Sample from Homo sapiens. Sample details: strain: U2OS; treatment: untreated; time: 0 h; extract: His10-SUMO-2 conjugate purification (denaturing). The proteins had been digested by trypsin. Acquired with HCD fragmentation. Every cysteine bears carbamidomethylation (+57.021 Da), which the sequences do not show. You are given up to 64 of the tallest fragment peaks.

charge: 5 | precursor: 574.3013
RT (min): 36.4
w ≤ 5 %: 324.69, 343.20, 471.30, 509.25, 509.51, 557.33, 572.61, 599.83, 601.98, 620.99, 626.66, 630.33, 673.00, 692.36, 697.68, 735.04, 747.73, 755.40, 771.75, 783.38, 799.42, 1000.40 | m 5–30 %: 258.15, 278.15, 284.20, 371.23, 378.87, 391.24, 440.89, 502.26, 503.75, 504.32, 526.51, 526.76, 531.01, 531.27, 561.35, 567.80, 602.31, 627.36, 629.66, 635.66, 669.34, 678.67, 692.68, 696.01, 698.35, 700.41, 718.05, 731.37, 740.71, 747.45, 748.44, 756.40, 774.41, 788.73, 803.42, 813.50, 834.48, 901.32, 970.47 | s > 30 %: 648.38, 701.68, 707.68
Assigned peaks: [(278.15, "y2"), (391.24, "y3"), (504.32, "y4"), (561.35, "y5"), (648.38, "y6"), (324.69, "y6²⁺"), (747.45, "y7"), (834.48, "y8"), (774.41, "y14²⁺"), (771.75, "y20³⁺"), (503.75, "b9²⁺"), (567.80, "b10²⁺"), (378.87, "b10³⁺"), (440.89, "b11³⁺"), (601.98, "b15³⁺"), (635.66, "b16³⁺"), (678.67, "b17³⁺"), (707.68, "b18³⁺"), (740.71, "b19³⁺"), (788.73, "b21³⁺"), (258.15, "SGL internal"), (284.20, "GLL internal"), (371.23, "SGLL internal"), (602.31, "b15³⁺ M+1")]
ID: SRSHSARSHKWPRTETESVSGLLMK 99%
Elemental formula: C121H199N41O38S | Precursor mass error: +2.8 ppm | Explained intensity: 56% | Backbone bonds with an ion: 13 of 24 | Residues whose order the peaks leave open: S1-S5, A6-H9, P12-E15, M24-K25